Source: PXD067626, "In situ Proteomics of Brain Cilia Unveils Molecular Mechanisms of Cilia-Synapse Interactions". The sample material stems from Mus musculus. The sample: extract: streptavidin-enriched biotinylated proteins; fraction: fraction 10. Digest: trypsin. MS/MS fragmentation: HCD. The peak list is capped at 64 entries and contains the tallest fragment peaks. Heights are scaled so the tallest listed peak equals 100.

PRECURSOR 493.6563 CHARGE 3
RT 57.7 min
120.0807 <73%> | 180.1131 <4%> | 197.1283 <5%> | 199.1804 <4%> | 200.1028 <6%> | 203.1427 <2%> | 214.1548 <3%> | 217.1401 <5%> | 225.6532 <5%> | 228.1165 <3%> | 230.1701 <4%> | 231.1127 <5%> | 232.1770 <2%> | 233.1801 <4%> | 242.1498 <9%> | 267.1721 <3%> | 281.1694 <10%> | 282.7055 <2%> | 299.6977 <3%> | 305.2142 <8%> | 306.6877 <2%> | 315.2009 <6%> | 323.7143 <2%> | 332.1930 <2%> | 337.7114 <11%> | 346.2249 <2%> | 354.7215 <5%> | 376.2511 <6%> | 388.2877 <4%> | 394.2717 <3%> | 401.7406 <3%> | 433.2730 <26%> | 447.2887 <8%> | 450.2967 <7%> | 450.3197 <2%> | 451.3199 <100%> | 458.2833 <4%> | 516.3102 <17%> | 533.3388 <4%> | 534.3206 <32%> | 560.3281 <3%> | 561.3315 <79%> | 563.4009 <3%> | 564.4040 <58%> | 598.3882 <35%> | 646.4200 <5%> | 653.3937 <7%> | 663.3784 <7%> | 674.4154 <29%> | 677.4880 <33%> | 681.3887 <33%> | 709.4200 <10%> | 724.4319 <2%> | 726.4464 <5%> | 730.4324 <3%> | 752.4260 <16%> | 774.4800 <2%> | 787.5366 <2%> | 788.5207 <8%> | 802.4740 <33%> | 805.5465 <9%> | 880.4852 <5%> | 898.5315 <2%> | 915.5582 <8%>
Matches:
#1 (+304.21)-QQLQLLK(+304.21) [99%]
Calculated monoisotopic mass: 1477.9477 Da
Precursor error: -0.5 ppm
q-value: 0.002
Protein: Calcium-dependent secretion activator 2 (Cadps2, Q8BYR5)
Protein positions: 120-126
Labelled peaks: 451.3199 [y1], 561.3315 [b2], 564.4040 [y2], 677.4880 [y3], 802.4740 [b4], 674.4154 [b3], 433.2730 [b1], 242.1498 [QL internal], 805.5465 [y4], 305.2142 [cleaved tag], 788.5207 [y4-NH3], 915.5582 [b5], 646.4200 [a3], 533.3388 [a2], 214.1548 [QL-CO internal], 787.5366 [y4-H2O], 774.4800 [a4], 282.7055 [y2++], 898.5315 [b5-NH3]